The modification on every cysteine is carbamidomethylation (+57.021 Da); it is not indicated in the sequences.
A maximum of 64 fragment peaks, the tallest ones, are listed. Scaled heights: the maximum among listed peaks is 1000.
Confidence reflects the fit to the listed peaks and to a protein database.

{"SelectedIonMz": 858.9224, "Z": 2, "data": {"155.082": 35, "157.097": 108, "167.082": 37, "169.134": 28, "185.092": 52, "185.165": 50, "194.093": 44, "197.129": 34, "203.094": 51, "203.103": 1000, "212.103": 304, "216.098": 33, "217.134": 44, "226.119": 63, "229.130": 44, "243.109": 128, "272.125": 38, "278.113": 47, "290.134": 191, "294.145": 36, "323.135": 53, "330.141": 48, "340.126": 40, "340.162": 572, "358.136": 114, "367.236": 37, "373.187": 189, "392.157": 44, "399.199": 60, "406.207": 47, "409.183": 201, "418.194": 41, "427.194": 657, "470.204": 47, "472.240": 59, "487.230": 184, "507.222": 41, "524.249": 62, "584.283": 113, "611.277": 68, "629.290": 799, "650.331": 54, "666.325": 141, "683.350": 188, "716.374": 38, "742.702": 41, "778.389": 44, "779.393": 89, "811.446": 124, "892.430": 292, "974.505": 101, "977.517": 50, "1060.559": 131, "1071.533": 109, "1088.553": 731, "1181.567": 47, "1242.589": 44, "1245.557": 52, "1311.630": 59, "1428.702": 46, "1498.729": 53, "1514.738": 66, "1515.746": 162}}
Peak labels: y2 203.103, y3 290.134, y4 418.194, y6 629.290, y12 1311.630, b3 278.113, b4 406.207, b6 650.331, b7 778.389, b8 892.430, b10 1088.553, b14 1514.738, y2-H2O 185.092, y3-H2O 272.125, y6-H2O 611.277, b10-NH3 1071.533, a10 1060.559, internal PV-CO 169.134, internal PV 197.129, internal NP 212.103, internal QS 216.098, internal QN 243.109, internal NQS 330.141, internal QNP 340.162, internal PFQ 373.187, internal PNQS 427.194, internal PFQN 487.230, internal PNQSP 524.249, internal PFQNP 584.283, internal PFQNPV 683.350
ID: GGYKPFQNPVPNQSPS (confidence 99%)
PTMs: none
Monoisotopic mass: 1715.8267 Da
Precursor mass error: +2.0 ppm
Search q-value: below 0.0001
From protein: Interleukin-4 receptor subunit alpha (Il4r, P16382)
Protein positions: 629-644
Taxon: Mus musculus
Measured neutral mass: 1715.830 Da

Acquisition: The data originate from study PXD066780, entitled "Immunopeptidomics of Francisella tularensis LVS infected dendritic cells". These are peptides measured without any protease digest. Acquisition instrument: Q Exactive.